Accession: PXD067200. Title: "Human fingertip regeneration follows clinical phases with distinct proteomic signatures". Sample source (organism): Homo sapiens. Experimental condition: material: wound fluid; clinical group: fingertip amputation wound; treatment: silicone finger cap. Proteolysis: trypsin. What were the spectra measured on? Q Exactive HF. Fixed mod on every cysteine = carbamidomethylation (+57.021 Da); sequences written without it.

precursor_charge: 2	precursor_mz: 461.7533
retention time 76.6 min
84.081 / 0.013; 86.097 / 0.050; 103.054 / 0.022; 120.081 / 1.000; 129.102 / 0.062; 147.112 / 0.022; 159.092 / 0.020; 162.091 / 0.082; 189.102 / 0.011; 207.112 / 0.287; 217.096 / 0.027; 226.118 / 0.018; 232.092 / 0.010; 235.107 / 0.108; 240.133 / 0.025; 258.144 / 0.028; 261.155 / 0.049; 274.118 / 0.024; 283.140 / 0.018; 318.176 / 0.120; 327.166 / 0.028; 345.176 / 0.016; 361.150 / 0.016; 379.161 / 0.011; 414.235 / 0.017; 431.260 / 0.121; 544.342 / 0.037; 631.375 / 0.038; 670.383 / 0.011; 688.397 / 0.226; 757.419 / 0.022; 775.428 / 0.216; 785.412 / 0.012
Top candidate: FSGSILGNK 0.50; alternatively FSGSLIGNK 0.50
Neutral mass: 921.492 Da
Peak assignments for the first candidate: y1 at 147.112, y2 at 261.155, y3 at 318.176, y4 at 431.260, y5 at 544.342, y6 at 631.375, y7 at 688.397, y8 at 775.428, b2 at 235.107, b4 at 379.161, y1-H2O at 129.102, y4-NH3 at 414.235, y7-H2O at 670.383, y8-H2O at 757.419, b2-H2O at 217.096, b3-H2O at 274.118, b4-H2O at 361.150, a2 at 207.112, internal SGS at 232.092, internal GSI-H2O at 240.133, internal GSI at 258.144, internal SGSI at 345.176, imm(K-NH3) at 84.081, imm(L/I) at 86.097, imm(F) at 120.081